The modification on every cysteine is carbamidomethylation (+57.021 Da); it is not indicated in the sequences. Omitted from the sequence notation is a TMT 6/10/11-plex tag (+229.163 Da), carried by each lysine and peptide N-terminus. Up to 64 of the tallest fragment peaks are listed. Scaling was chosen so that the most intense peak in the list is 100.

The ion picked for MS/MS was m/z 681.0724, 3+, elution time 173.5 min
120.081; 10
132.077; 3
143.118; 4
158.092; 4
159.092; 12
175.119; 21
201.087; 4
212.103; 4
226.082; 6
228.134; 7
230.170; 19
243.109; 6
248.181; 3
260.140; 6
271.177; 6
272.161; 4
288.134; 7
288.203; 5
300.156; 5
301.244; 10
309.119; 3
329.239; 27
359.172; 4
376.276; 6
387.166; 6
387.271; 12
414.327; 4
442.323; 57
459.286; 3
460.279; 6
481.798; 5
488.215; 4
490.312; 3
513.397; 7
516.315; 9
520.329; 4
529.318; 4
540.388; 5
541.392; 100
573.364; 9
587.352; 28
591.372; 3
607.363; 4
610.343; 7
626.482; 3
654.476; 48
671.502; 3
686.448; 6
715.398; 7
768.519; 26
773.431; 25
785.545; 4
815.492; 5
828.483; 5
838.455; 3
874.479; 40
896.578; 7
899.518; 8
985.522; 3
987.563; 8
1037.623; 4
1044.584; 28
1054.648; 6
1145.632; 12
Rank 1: VLVLNQTGITWAEVLR, confident
Elemental formula: C91[13C]4H158N23[15N]O25; Mass error: +0.9 ppm; Explained intensity: 81%; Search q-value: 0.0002; From protein: Tubulin-specific chaperone E (TBCE, Q15813); Residues: 208-223; Organism: Homo sapiens; Precursor neutral mass: 2040.195 Da
Fragment ions: 175.119 = y1 +R; 288.203 = y2 +L; 387.271 = y3 +V; 516.315 = y4 +E; 587.352 = y5 +A; 773.431 = y6 +W; 874.479 = y7 +T; 987.563 = y8 +I; 1044.584 = y9 +G; 1145.632 = y10 +T; 329.239 = b1 +V; 442.323 = b2 +L; 541.392 = b3 +V; 654.476 = b4 +L; 768.519 = b5 +N; 896.578 = b6 +Q; 1054.648 = b8 +TG; 158.092 = y1-NH3; 271.177 = y2-NH3; 1037.623 = b8-NH3; 301.244 = a1; 414.327 = a2; 513.397 = a3; 626.482 = a4; 201.087 = int(AE); 228.134 = int(LN); 243.109 = int(NQ); 260.140 = int(TW-CO); 272.161 = int(TGI); 288.134 = int(TW); 300.156 = int(AEV); 359.172 = int(TWA); 387.166 = int(WAE); 488.215 = int(TWAE); 159.092 = W immonium; 230.170 = tag ion

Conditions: The sample was sourced from Homo sapiens. Proteolysis: trypsin. Recorded with HCD fragmentation (instrument: Q Exactive).